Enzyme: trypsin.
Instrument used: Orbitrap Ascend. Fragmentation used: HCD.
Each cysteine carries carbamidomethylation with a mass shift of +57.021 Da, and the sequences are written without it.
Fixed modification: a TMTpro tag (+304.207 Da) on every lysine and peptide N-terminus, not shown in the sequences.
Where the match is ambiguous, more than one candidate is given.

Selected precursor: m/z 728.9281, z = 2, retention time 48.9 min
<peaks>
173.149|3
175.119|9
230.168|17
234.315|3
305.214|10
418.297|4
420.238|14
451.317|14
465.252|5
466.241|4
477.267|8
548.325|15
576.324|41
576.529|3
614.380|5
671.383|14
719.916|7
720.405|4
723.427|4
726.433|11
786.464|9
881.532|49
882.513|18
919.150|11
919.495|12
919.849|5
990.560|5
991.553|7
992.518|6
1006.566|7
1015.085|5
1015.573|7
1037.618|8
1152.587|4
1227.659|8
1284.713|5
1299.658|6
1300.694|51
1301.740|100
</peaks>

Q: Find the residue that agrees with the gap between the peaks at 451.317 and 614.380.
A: The gap equals 163.063 and corresponds to tyrosine (Y), which has a residue mass of 163.063.

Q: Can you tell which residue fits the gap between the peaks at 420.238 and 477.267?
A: The interval measures 57.029 and matches glycine (G), residue mass 57.021.

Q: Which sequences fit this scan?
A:
- DGVPIGYK: 99%

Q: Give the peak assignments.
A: y5 (881.532), b3 (576.324), a3 (548.325), y1 (451.317), b1 (420.238), intact tag (305.214), b5 (786.464), b2 (477.267), y7 (1037.618), parent-H2O++ (719.916), b7 (1006.566), y2 (614.380), parent-NH3++ (720.405)

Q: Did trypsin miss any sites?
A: None were missed.